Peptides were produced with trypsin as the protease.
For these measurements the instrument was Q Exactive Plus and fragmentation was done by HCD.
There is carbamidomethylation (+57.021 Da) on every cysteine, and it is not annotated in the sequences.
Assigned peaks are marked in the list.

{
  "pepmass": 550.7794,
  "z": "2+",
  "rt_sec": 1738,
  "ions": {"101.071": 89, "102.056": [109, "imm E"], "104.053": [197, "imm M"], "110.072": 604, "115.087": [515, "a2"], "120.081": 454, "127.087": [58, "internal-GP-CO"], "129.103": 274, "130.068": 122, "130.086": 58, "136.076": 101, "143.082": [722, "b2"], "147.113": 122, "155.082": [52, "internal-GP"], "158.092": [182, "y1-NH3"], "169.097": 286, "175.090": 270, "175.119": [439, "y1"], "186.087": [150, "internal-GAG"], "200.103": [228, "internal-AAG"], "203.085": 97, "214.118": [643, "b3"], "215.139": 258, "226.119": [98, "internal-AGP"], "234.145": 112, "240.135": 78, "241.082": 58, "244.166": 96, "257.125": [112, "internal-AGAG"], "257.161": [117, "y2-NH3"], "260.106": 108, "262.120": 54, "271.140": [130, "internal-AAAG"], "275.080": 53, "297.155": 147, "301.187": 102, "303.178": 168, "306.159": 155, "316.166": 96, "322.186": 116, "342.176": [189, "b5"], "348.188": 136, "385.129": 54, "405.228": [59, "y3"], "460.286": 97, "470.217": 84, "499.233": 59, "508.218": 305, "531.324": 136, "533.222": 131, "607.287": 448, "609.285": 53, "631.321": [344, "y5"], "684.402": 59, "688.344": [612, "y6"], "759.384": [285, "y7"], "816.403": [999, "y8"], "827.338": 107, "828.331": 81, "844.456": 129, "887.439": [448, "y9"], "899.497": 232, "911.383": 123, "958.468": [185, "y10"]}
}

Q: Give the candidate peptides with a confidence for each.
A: AAAAGAGPEMVR
Confidence in the match: very high, 99%
Could also be: none close

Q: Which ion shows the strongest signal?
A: You are looking at y8 at m/z 816.403, which corresponds to the last 8 residues (GAGPEMVR), charge 1+.

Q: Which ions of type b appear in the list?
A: b2, b3 and b5.